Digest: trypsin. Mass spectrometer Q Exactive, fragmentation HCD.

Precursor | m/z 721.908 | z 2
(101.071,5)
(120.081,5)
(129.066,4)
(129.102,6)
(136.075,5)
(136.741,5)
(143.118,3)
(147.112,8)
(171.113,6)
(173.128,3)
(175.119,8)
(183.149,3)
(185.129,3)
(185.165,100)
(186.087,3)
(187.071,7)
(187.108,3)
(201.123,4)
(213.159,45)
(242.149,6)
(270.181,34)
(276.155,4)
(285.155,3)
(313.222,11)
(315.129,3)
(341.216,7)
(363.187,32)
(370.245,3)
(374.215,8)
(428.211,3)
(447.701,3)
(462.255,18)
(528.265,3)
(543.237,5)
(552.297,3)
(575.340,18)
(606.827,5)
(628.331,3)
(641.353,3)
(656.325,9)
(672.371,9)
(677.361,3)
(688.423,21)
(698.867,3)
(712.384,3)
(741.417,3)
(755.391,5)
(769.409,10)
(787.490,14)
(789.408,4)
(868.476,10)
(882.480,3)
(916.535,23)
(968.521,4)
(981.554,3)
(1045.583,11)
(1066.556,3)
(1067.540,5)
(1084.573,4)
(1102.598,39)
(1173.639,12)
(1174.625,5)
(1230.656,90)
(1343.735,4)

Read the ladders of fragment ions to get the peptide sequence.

With m/z 721.908 and charge 2+, the precursor has a neutral mass of 1441.801 Da.

Reading from the C-terminal end, the y series starts at water plus a proton (19.018):
y1 147.112: +128.094 = K
y2 276.155: +129.043 = E
y3 363.187: +87.032 = S
y4 462.255: +99.068 = V
y5 575.340: +113.085 = L/I
y6 688.423: +113.083 = L/I
y7 787.490: +99.067 = V
y8 916.535: +129.045 = E
y9 1045.583: +129.048 = E
y10 1102.598: +57.015 = G
y11 1173.639: +71.041 = A
y12 1230.656: +57.017 = G
y13 1343.735: +113.079 = L/I
From the final y ion to the whole peptide (MH+): 99.07 = V

Reading from the N-terminal end, the b series starts at a proton (1.007):
b2 213.159: +212.152 = a gap that could be L/I + V
b3 270.181: +57.022 = G
b4 341.216: +71.035 = A
b ion 656.325: +315.109 = a gap that could be E + W
b ion 755.391: +99.066 = V
b ion 868.476: +113.085 = L/I
b ion 981.554: +113.078 = L/I

The peptide VLGAGEEVLLVSEK is the match, with a theoretical mass of 1441.803 Da. These steps cannot tell L from I.

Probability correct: 0.99
Peak assignments: y1 (147.112); y2 (276.155); y3 (363.187); y4 (462.255); y5 (575.340); y6 (688.423); y7 (787.490); y8 (916.535); y9 (1045.583); y10 (1102.598); y11 (1173.639); y12 (1230.656); y13 (1343.735); y13²⁺ (672.371); b2 (213.159); b3 (270.181); b4 (341.216); b7 (656.325); b8 (755.391); b9 (868.476); b10 (981.554); y1-H2O (129.102); y12-H2O²⁺ (606.827); a2 (185.165); a4 (313.222); a7 (628.331); int GA-CO (101.071); int GA (129.066); int LG-CO (143.118); int LG (171.113); int GAG (186.087); int GE (187.071); int VS (187.108); int LGA (242.149); int GAGE (315.129)